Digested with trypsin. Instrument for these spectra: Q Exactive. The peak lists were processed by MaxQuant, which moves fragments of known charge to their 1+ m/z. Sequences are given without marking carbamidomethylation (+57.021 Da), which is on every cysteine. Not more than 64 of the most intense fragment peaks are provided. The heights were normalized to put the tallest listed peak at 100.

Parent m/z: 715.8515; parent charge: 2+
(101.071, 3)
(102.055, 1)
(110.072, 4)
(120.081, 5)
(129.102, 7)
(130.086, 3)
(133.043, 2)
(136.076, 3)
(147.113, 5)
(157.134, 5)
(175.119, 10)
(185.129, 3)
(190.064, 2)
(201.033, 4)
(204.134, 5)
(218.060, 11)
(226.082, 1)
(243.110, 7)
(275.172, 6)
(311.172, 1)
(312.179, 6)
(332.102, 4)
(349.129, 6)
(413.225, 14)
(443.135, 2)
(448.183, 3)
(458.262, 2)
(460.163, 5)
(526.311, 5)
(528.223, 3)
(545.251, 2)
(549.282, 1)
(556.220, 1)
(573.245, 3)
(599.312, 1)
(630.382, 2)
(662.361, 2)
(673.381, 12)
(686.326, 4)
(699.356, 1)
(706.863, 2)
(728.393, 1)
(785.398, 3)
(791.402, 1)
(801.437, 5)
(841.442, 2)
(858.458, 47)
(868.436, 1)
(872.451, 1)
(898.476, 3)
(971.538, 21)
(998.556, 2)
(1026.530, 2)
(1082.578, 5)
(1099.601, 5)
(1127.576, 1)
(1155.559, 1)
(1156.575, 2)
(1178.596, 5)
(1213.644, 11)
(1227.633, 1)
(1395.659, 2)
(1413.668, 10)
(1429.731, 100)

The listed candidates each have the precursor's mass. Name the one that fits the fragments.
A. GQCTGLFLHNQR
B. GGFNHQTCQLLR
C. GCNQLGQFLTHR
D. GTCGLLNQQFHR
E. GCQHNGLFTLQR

GCNQLGQFLTHR, labeled C.

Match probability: 0.99
Matched peaks:
ion	m/z
imm. Q	101.07
imm. H	110.07
imm. F	120.08
imm. C(cam)	133.04
y1	175.12
a2	190.06
b2	218.06
internal NQ	243.11
y2	312.18
b3	332.10
y3	413.23
b4-NH3	443.14
b4	460.16
y4	526.31
a5	545.25
b5-NH3	556.22
b5	573.25
y5	673.38
y6	801.44
y7	858.46
y8	971.54
y9-NH3	1082.58
y9	1099.60
y10	1213.64